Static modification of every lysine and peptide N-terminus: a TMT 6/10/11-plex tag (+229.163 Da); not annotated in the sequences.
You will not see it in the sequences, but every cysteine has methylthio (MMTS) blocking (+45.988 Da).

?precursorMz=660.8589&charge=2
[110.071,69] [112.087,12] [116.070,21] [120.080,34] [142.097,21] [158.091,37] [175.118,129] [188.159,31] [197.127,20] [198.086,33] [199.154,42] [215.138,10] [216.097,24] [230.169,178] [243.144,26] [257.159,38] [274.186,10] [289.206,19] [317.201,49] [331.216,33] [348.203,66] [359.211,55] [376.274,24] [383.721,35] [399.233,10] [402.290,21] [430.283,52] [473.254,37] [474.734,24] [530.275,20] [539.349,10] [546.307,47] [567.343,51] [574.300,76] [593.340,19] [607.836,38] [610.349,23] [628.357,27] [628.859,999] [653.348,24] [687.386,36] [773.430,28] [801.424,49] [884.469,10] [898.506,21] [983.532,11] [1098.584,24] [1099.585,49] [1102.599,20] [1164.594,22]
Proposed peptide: ENTLNM(+15.99)VVR 99%
Modifications: oxidation on M6 | Elemental formula: C52[13C]4H98N15[15N]O18S | Error: -2.9 ppm | Measured neutral mass: 1319.703 Da
Ion assignments: 175.118 y1, 274.186 y2, 359.211 b1, 473.254 b2, 574.300 b3, 687.386 b4, 801.424 b5, 158.091 y1-NH3, 257.159 y2-NH3, 898.506 y8-CH4SO, 884.469 b6-CH4SO, 983.532 b7-CH4SO, 331.216 a1, 546.307 a3, 773.430 a5, 628.859 precursor-CH4SO(2+), 112.087 imm. R-NH3, 230.169 intact tag

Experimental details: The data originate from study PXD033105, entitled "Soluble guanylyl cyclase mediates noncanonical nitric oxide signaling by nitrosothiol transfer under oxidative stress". Species in the dataset: Mus musculus and Rattus norvegicus. Enzyme: trypsin. Analysis was carried out on Q Exactive HF.